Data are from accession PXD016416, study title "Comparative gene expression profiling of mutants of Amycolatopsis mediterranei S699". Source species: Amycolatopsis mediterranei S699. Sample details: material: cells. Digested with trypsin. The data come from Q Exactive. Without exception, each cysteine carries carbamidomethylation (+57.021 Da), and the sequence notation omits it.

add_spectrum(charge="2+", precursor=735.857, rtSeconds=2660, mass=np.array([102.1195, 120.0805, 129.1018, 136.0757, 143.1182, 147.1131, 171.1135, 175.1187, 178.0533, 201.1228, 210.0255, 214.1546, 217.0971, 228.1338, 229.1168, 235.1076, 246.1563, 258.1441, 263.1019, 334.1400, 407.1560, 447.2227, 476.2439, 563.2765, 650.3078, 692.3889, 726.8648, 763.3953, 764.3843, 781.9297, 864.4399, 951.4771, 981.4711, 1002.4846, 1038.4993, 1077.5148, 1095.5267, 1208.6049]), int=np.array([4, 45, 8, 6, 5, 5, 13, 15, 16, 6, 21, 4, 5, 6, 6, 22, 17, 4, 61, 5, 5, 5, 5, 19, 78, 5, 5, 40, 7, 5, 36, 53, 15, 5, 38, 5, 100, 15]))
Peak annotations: imm. F = 120.0805, internal IG-CO = 143.1182, internal IG = 171.1135, y1 = 175.1187, internal IS = 201.1228, internal DI = 229.1168, a2 = 235.1076, y2 = 246.1563, internal IGS = 258.1441, b2 = 263.1019, y4 = 476.2439, y5 = 563.2765, y6 = 650.3078, y7 = 763.3953, y8 = 864.4399, y9 = 951.4771, y10 = 1038.4993, y11-H2O = 1077.5148, y11 = 1095.5267, y12 = 1208.6049
Putative IDs:
1. FDIGSSTISSTEAR [99%]
Calculated mass: 1469.6998 Da
Backbone bonds with an ion: 11 of 13
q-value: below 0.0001
Source protein: ABC transporter substrate-binding protein (RAM_46500, A0A9R0P7Q8)
Neutral mass: 1469.699 Da
Residues the ladder does not order: F1-D2, T11-E12